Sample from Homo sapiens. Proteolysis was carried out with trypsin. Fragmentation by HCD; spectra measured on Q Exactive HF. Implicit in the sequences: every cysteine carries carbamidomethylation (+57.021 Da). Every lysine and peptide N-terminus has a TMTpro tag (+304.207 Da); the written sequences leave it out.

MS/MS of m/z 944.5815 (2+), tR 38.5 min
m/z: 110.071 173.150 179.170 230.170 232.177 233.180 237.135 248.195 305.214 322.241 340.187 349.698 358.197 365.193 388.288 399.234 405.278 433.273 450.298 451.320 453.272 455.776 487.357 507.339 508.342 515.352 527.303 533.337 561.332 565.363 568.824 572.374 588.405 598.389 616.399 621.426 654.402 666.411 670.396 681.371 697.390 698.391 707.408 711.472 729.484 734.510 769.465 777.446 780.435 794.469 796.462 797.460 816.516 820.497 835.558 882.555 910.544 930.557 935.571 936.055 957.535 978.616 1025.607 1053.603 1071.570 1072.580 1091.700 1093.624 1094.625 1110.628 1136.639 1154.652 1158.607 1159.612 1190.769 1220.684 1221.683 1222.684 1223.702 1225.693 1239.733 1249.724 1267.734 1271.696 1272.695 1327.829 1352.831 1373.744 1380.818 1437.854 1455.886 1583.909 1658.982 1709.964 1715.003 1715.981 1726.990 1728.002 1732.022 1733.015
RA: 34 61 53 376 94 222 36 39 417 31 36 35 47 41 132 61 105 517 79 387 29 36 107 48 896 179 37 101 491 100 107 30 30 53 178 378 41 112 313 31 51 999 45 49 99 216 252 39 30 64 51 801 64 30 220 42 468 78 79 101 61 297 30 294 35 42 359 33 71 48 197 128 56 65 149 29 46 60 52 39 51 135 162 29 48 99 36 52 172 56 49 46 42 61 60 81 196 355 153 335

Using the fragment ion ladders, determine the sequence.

Precursor at m/z 944.5815 and 2+, hence neutral mass 1887.148 Da.

We read the y series from the C-terminus, starting from water plus a proton (19.018):
y1 451.320: +432.302 = K(+304.21)
y2 508.342: +57.022 = G
y3 621.426: +113.084 = L/I
y4 734.510: +113.084 = L/I
y5 835.558: +101.048 = T
y6 978.616: +143.058 = E(+14.02)
y7 1091.700: +113.084 = L/I
y8 1190.769: +99.069 = V
y9 1327.829: +137.060 = H
y10 1455.886: +128.057 = Q
What remains between the final y ion and the whole peptide (MH+)? 432.27 = Q with the terminal +304.21

b series read N-terminus first; origin at a proton (1.007):
b1 433.273: +432.266 = Q with the terminal +304.21
b2 561.332: +128.059 = Q
b3 698.391: +137.059 = H
b4 797.460: +99.069 = V
b5 910.544: +113.084 = L/I
b6 1053.603: +143.059 = E(+14.02)
b7 1154.652: +101.049 = T
b8 1267.734: +113.082 = L/I
b9 1380.818: +113.084 = L/I
Gap between the last b ion and the whole peptide (MH+, less water): 489.33 = perhaps G + K(+304.21) (order unknown)

Match = QQHVIE(me)TLIGK, mass (calc.) = 1887.144 Da. Caveat: nothing in these steps tells L from I.

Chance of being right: 90%
Fragment assignments: y1 +K at 451.320, y2 +G at 508.342, y3 +I at 621.426, y4 +L at 734.510, y5 +T at 835.558, y6 +E(me) at 978.616, y7 +I at 1091.700, y8 +V at 1190.769, y9 +H at 1327.829, y10 +Q at 1455.886, b1 +Q at 433.273, b2 +Q at 561.332, b3 +H at 698.391, b4 +V at 797.460, b5 +I at 910.544, b5++ at 455.776, b6 +E(me) at 1053.603, b6++ at 527.303, b7 +T at 1154.652, b8 +L at 1267.734, b9 +I at 1380.818, b3-NH3 at 681.371, b4-NH3 at 780.435, b7-H2O at 1136.639, b7-H2O++ at 568.824, b8-H2O at 1249.724, a1 at 405.278, a2 at 533.337, a3 at 670.396, a4 at 769.465, a5 at 882.555, a6 at 1025.607, a8 at 1239.733, a9 at 1352.831, prec-H2O++ at 935.571, int(HV) at 237.135, int(IE(me)T-H2O) at 340.187, int(IE(me)T) at 358.197, int(QHV) at 365.193, Imm-H at 110.071, cleaved tag at 305.214